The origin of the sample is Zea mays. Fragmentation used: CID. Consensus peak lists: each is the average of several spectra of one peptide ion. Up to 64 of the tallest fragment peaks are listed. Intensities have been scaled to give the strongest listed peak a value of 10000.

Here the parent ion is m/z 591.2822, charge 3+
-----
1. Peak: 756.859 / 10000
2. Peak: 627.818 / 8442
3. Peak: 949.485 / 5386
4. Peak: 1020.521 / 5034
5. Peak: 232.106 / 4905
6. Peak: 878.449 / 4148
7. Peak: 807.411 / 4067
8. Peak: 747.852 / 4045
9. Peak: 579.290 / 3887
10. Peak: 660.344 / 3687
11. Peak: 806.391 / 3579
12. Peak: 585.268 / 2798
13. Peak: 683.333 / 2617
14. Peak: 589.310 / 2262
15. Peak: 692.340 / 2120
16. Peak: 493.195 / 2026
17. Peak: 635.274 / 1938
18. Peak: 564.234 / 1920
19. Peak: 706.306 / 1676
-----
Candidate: C(+57.02)VEEPHAAAFAEELAK
Confidence: 99%
PTMs: carbamidomethylation on C1; Chemical formula: C77H118N20O26S; Theoretical neutral mass: 1770.8247 Da; Share of listed intensity explained: 93%; Backbone bonds with an ion: 11 of 15
Peaks accounted for:
ion	m/z
a2	232.11
internal-EEPH	493.20
y11++	579.29
p-H2O+++	585.27
y5	589.31
y12++	627.82
y6	660.34
y13-H2O++	683.33
y13++	692.34
y14-H2O++	747.85
y14++	756.86
y15++	806.39
y7	807.41
y8	878.45
y9	949.49
y10	1020.52